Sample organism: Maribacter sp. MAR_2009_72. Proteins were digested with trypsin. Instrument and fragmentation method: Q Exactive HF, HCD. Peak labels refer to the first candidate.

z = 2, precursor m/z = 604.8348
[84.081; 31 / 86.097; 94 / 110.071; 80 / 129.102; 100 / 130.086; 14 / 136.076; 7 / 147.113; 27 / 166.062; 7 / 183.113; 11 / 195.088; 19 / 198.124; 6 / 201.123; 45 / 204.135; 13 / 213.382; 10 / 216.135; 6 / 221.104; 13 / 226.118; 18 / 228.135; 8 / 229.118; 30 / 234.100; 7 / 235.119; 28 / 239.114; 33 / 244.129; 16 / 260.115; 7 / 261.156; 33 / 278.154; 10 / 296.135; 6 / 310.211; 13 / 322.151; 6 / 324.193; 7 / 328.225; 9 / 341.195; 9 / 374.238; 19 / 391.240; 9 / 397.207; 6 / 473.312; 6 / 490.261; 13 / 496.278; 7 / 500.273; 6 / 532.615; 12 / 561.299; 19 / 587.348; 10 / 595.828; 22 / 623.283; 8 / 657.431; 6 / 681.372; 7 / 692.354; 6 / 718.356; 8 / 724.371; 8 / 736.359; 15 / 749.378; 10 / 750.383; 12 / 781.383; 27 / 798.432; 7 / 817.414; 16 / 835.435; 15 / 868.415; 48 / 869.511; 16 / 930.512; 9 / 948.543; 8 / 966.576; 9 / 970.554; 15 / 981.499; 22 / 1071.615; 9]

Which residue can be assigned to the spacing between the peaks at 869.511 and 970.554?
Between the peaks lies a gap of 101.043, matching threonine (T), for which the residue mass is 101.048.

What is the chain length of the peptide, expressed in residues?
11 amino acid residues.

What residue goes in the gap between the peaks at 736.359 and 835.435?
Gap 99.076: valine (V), residue mass 99.068.

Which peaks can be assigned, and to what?
- y1, 147.113
- y2, 261.156
- y3, 374.238
- y4, 473.312
- y6, 657.431
- y8, 869.511
- y9, 970.554
- y10, 1071.615
- b2, 239.114
- b6, 623.283
- b7, 736.359
- b8, 835.435
- y1-H2O, 129.102
- y1-NH3, 130.086
- y2-NH3, 244.129
- b2-H2O, 221.104
- b3-H2O, 322.151
- b7-H2O, 718.356
- b8-H2O, 817.414
- b9-H2O, 930.512
- prec-H2O++, 595.828
- internal IN, 228.135
- internal PDAL, 397.207
- internal PDALV, 496.278
- immonium K-NH3, 84.081
- immonium L/I, 86.097
- immonium H, 110.071

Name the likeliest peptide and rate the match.
1. HTTPDALVINK (99%)